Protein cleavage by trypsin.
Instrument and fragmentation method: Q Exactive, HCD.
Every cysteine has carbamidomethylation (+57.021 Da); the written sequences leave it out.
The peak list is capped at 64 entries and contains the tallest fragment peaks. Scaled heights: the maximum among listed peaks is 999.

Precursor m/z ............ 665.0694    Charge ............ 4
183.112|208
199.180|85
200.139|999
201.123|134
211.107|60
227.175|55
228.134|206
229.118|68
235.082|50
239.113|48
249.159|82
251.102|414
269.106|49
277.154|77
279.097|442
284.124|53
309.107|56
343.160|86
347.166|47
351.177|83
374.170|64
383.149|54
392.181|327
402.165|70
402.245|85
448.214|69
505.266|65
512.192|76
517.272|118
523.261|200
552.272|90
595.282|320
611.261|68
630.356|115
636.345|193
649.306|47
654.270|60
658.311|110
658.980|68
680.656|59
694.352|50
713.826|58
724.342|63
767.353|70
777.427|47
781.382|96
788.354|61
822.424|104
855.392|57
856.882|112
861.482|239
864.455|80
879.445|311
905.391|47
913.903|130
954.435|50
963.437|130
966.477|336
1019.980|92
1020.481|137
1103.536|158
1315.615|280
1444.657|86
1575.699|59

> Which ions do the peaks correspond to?
y(4)+	523.261
y(5)+	636.345
y(6)+	822.424
y(7)+	879.445
y(8)+	966.477
y(9)+	1103.536
y(9)++	552.272
y(11)+	1315.615
y(11)++	658.311
y(12)+	1444.657
y(13)+	1575.699
y(13)++	788.354
y(14)++	856.882
y(15)++	913.903
y(16)++	963.437
y(17)++	1019.980
b(2)+	228.134
b(3)+	343.160
y(11)-H2O++	649.306
y(12)-H2O++	713.826
y(15)-NH3++	905.391
y(16)-H2O++	954.435
b(2)-NH3+	211.107
a(2)+	200.139
int. IS-H2O	183.112
int. LI-CO	199.180
int. IS	201.123
int. LI	227.175
int. ID	229.118
int. YL-CO	249.159
int. DY-CO	251.102
int. HM	269.106
int. YL	277.154
int. DY	279.097
int. VNH	351.177
int. NHM	383.149
int. IDY	392.181
int. IDYL	505.266
int. NHME	512.192
y(17)++ isotope	1020.481

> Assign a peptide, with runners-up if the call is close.
NIDYLIVNHMEPDHSGWISNFR
Certainty: high

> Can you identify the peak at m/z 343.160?
Assignment for m/z 343.160: b(3)+, i.e. the first 3 residues (NID), charge 1+.

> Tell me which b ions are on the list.
b2 and b3.